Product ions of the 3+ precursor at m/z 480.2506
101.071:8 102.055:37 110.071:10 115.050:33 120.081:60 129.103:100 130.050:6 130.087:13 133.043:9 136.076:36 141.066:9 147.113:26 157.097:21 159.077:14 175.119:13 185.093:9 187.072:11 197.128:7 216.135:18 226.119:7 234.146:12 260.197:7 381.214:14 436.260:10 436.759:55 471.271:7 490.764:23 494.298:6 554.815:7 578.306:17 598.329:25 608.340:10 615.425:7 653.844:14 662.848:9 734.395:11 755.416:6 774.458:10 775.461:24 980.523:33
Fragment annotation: 129.103 [y1-H2O], 120.081 [immonium F], 102.055 [immonium E], 980.523 [y8], 115.050 [b2], 147.113 [y1], 598.329 [y10++], 490.764 [y8++], 216.135 [y2-H2O], 159.077 [int(GE-CO)], 653.844 [y11-H2O++], 381.214 [y3], 130.087 [y1-NH3], 234.146 [y2], 187.072 [int(GE)], 608.340 [y5], 662.848 [y11++], 101.071 [immonium Q], 226.119 [int(PQ)], 554.815 [y9++], 755.416 [y6], 494.298 [y4]
Proposed peptides:
* GGESKPQFNIFSK (prob. 0.99)
PTMs: none; Formula: C65H99N17O20; Calculated mass: 1437.7252 Da; Error: +3.3 ppm; Explained intensity: 65%; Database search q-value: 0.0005; Observed mass: 1437.730 Da; Specificity: one end was not made by the enzyme

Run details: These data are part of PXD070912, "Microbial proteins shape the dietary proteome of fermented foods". The sample: material: tempeh; extract: SDS lysate, S-Trap tryptic peptides. Digestion: trypsin. The spectra come from Orbitrap Exploris 480, and fragmentation was by HCD.